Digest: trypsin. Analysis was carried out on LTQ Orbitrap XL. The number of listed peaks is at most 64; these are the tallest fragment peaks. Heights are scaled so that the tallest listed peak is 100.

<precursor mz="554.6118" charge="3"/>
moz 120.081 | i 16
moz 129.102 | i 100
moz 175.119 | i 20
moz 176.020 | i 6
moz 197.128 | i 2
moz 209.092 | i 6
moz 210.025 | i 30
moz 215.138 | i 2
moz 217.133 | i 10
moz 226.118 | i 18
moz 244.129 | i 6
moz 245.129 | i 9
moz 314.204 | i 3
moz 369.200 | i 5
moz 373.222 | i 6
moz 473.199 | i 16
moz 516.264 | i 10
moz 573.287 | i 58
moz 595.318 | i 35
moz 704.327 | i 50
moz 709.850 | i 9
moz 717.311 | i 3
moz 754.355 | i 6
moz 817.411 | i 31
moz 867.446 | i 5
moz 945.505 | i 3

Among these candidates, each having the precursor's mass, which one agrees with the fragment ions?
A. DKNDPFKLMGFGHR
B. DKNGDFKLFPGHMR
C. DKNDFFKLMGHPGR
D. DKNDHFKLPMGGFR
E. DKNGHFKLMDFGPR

Candidate A: DKNDPFKLMGFGHR. Matched b and y fragment ions: 12 for A, 3 for B, 5 for C, 5 for D and 3 for E.

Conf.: 98%
Peaks accounted for: 120.081: imm F, 175.119: y1+, 217.133: PF-CO internal, 226.118: b2-H2O+, 244.129: b2+, 245.129: PF internal, 369.200: y3+, 373.222: PFK internal, 473.199: b4+, 516.264: y4+, 573.287: y5+, 595.318: y10++, 704.327: y6+, 709.850: y12++, 717.311: b6+, 817.411: y7+, 945.505: y8+